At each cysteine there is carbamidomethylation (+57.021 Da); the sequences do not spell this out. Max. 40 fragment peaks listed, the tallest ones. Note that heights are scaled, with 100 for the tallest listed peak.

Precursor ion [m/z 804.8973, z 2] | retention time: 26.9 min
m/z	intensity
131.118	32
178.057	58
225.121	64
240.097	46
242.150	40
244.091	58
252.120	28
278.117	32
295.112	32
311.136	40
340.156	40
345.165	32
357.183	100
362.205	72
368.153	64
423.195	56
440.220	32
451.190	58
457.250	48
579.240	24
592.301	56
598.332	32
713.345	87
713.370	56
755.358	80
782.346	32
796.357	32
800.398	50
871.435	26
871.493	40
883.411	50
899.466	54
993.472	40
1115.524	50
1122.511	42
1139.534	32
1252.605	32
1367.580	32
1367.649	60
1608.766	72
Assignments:
362.21 y3
592.30 y5
755.36 y6
883.41 y7
1139.53 y9
1252.61 y10
1367.65 y11
242.15 b2
357.18 b3
993.47 y8-H2O
1122.51 y9-NH3
225.12 b2-NH3
340.16 b3-NH3
Best match: LQDLQQQYTESQK
Match probability: 99%
PTMs: none | Molecular formula: C68H109N19O26 | Calculated monoisotopic mass: 1607.7791 Da | Precursor mass error: +0.6 ppm | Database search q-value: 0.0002 | From protein: Polyamine-modulated factor 1-binding protein 1 (Pmfbp1, Q9WVQ0) | Protein positions: 396-408 | Organism: Mus musculus | Precursor neutral mass: 1607.780 Da

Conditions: This sample is of Mus musculus origin. Sample details: material: testis; genotype: PRSS37-EGFP knock-in heterozygous; extract: anti-GFP immunoprecipitation. The proteins underwent trypsin digestion. Instrument: TripleTOF 5600.